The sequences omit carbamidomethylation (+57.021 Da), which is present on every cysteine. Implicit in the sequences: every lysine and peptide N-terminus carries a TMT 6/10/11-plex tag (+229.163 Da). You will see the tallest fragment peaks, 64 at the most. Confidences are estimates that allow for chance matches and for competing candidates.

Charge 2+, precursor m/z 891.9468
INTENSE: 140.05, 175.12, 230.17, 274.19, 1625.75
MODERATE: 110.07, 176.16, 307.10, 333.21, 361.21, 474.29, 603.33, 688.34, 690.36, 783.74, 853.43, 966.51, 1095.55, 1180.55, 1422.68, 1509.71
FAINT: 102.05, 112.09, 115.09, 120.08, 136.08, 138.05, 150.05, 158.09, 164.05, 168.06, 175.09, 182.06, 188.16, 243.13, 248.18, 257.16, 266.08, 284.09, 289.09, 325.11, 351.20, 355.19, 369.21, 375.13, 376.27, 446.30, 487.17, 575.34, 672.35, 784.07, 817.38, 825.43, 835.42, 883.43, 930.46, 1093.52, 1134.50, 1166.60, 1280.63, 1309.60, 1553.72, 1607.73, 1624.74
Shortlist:
1. MLESYLEANNDVR - confident, 99%
Formula: C73[13C]4H124N19[15N]O26S
Theoretical neutral mass: 1781.8821 Da
Mass error: -1.7 ppm
Matched intensity: 65%
Source protein: Protein disulfide-isomerase (NEMVEDRAFT_v1g193399, A7STM8)
Measured neutral mass: 1781.879 Da
Fragment assignments: 102.05: imm. E | 112.09: imm. R-NH3 | 136.08: imm. Y | 158.09: y1-NH3 | 175.12: y1 | 230.17: cleaved tag | 243.13: int(LE) | 257.16: y2-NH3 | 274.19: y2 | 333.21: a1 | 361.21: b1 | 446.30: a2 | 474.29: b2 | 575.34: a3 | 603.33: b3 | 672.35: b4-H2O | 688.34: y6 | 690.36: b4 | 817.38: y7 | 825.43: a5 | 835.42: b5-H2O | 853.43: b5 | 883.43: precursor-NH3++ | 930.46: y8 | 966.51: b6 | 1093.52: y9 | 1095.55: b7 | 1166.60: b8 | 1180.55: y10 | 1280.63: b9 | 1309.60: y11 | 1422.68: y12 | 1509.71: b11

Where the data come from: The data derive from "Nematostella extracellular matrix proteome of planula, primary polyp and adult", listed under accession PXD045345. Origin (species): Nematostella vectensis. Sample details: material: decellularized mesoglea (extracellular matrix). Proteins were proteolysed with trypsin. Recorded on Q Exactive.